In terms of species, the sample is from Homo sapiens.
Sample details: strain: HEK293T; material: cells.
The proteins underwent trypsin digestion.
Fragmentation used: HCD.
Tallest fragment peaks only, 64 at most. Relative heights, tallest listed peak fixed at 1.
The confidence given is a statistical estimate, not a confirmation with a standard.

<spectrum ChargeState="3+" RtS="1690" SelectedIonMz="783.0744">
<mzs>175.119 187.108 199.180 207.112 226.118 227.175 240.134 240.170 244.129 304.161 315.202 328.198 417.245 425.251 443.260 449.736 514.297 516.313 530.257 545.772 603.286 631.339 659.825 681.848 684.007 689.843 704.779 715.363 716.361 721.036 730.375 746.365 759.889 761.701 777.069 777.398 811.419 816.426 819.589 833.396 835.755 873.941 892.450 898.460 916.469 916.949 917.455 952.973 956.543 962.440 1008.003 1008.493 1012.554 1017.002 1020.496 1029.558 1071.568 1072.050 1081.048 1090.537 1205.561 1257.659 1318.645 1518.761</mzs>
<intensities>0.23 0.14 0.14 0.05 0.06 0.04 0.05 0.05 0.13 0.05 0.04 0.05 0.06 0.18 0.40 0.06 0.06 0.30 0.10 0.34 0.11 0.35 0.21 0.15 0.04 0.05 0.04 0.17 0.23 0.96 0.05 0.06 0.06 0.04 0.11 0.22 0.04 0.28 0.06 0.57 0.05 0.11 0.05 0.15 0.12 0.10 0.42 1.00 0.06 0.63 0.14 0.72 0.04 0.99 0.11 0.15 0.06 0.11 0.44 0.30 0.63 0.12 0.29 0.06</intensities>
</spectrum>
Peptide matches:
1. SVKQASDLSLIDKESDDVLER (99%)
Modifications: none
Chemical formula: C98H167N27O39
Calculated monoisotopic mass: 2346.1914 Da
Precursor error: +4.2 ppm
Intensity explained: 89%
Bond coverage: 19 of 20
From protein: Transcription initiation factor TFIID subunit 5 (TAF5, Q15542)
Species: Homo sapiens
Observed mass: 2346.201 Da
Annotation:
* 175.119 = y1
* 187.108 = b2
* 199.180 = internal LI-28
* 227.175 = internal LI
* 244.129 = internal DK
* 304.161 = y2
* 315.202 = b3
* 328.198 = internal KQA
* 417.245 = y3
* 425.251 = b4-18
* 443.260 = b4
* 449.736 = b9-18^2
* 514.297 = b5
* 516.313 = y4
* 545.772 = y9^2
* 603.286 = y10^2
* 631.339 = y5
* 659.825 = y11^2
* 716.361 = b7
* 721.036 = y19^3
* 746.365 = y6
* 759.889 = y13^2
* 777.069 = precursor-18^3
* 777.398 = precursor-17^3
* 816.426 = y14^2
* 833.396 = y7
* 873.941 = y15^2
* 898.460 = b9-18
* 916.469 = b9
* 917.455 = y16^2
* 952.973 = y17^2
* 962.440 = y8
* 1008.003 = y18-18^2
* 1008.493 = y18-17^2
* 1017.002 = y18^2
* 1029.558 = b10
* 1072.050 = y19-18^2
* 1081.048 = y19^2
* 1090.537 = y9
* 1205.561 = y10
* 1257.659 = b12
* 1318.645 = y11
* 1518.761 = y13